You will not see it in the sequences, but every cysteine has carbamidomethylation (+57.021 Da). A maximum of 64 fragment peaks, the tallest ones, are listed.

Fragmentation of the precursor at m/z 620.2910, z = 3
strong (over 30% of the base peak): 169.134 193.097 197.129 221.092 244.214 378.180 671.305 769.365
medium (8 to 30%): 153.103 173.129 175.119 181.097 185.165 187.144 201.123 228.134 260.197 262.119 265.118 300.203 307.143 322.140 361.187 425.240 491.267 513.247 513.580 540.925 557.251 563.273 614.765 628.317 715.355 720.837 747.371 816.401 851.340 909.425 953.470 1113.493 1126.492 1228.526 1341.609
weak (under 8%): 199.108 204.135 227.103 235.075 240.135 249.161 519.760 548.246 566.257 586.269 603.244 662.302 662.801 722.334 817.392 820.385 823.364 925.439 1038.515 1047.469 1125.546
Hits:
1. GYTPVLDCHTSHIACK [near certain, 99%]
Mods: only the fixed ones
Monoisotopic mass: 1857.8502 Da
Error: +0.5 ppm
Matched intensity: 65%
Backbone bonds with an ion: 13 of 15
Precursor neutral mass: 1857.851 Da
Residues whose order the peaks leave open: G1-Y2, C15-K16
Ion assignments: 169.13 = int. PV-CO, 181.10 = int. TP-H2O, 193.10 = a2, 197.13 = int. PV, 199.11 = int. TP, 221.09 = b2, 265.12 = int. YT, 307.14 = y2, 322.14 = b3, 378.18 = y3, 425.24 = int. PVLD, 491.27 = y4, 513.25 = y13+++, 513.58 = y13+++ isotope, 548.25 = y9-H2O++, 557.25 = y9++, 614.77 = y10++, 628.32 = y5, 662.30 = y11-H2O++, 662.80 = y11-NH3++, 671.31 = y11++, 715.36 = y6, 720.84 = y12++, 722.33 = int. PVLDCH, 769.37 = y13++, 816.40 = y7, 953.47 = y8, 1113.49 = y9, 1126.49 = b10-H2O, 1228.53 = y10, 1341.61 = y11

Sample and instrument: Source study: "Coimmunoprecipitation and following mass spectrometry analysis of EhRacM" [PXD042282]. The specimen is from Entamoeba histolytica HM-1:IMSS. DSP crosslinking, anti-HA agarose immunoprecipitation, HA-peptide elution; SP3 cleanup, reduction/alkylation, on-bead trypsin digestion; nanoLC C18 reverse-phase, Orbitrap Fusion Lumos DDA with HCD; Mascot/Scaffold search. Conditions of this sample: strain: HM-1:IMSS; material: trophozoites; genotype: HA-EhRacM overexpression; treatment: DSP crosslinking; medium: BIS medium; extract: anti-HA co-immunoprecipitation eluate. Digestion of the proteins employed trypsin. MS used: Orbitrap Fusion Lumos.